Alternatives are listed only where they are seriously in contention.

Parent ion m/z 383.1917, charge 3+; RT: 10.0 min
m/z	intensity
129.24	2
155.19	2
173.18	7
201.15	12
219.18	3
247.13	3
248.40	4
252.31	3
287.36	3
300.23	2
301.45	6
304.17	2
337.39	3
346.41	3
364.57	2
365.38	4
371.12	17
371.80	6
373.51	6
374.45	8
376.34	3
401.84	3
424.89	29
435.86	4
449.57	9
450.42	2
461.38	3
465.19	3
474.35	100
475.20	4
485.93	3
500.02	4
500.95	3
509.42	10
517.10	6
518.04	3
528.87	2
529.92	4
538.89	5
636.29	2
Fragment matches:
mz,ion
304.17,y2
424.89,y7++
474.35,y8++
538.89,y9++
201.15,b2
300.23,b3
173.18,a2
Top candidate: AEVGEKTEER 75% or SEEEAQKAQK 20%
Observed mass: 1146.553 Da

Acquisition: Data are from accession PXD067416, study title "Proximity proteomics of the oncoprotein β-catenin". The sample is from Homo sapiens. Sample details: strain: HEK293T; material: cells, streptavidin pull-down of biotinylated proteins; treatment: biotin; dose: 50 µM biotin; time: 18 h biotin labelling; medium: DMEM with 10% fetal bovine serum. The sample was digested using trypsin. Recorded with CID fragmentation (instrument: LTQ Orbitrap Velos). Low-resolution MS/MS; allow 0.5 m/z on fragment masses.